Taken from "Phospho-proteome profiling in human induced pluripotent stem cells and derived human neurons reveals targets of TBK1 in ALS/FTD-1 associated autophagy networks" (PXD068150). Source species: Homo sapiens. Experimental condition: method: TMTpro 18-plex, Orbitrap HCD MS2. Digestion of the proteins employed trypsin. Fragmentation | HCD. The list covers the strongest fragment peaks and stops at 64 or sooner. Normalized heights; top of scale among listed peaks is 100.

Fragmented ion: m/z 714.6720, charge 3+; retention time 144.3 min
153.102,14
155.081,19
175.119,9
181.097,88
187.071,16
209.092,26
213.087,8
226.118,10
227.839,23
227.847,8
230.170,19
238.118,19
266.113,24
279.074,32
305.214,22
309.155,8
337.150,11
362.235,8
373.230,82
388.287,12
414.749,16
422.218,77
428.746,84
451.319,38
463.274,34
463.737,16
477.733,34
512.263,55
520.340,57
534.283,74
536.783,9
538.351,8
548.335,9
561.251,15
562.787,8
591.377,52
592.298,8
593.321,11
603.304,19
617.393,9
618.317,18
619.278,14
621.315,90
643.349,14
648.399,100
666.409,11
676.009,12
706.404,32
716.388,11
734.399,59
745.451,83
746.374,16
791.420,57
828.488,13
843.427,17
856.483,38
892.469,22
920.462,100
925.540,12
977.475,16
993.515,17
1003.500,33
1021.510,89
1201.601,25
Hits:
1. (tmtpro)-GGDSIGETPT(ph)PGAS(ph)K(tmtpro), probability 0.99
Calculated monoisotopic mass: 2140.9940 Da
Cleavages seen: 11 of 14
Organism: Homo sapiens
Order taken from the database: G2-D3, P9-T10, G12-A13
Peaks accounted for: int(PG) (155.081) | int(GE) (187.071) | int(PGA) (226.118) | int(PT(ph)) (279.074) | cleaved tag (305.214) | b1 (362.235) | y5-98^2 (373.230) | y5^2 (422.218) | y1 (451.319) | y6-98^2 (463.737) | y7-98^2 (512.263) | y2-98 (520.340) | b3 (534.283) | y7^2 (561.251) | y8-98^2 (562.787) | y3-98 (591.377) | a4 (593.321) | b4-18 (603.304) | y2 (618.317) | b4 (621.315) | y4-98 (648.399) | a5 (706.404) | b5-18 (716.388) | b5 (734.399) | y5-98 (745.451) | y4 (746.374) | b6 (791.420) | y5 (843.427) | a7 (892.469) | b7 (920.462) | a8 (993.515) | b8-18 (1003.500) | b8 (1021.510) | b10-98 (1201.601)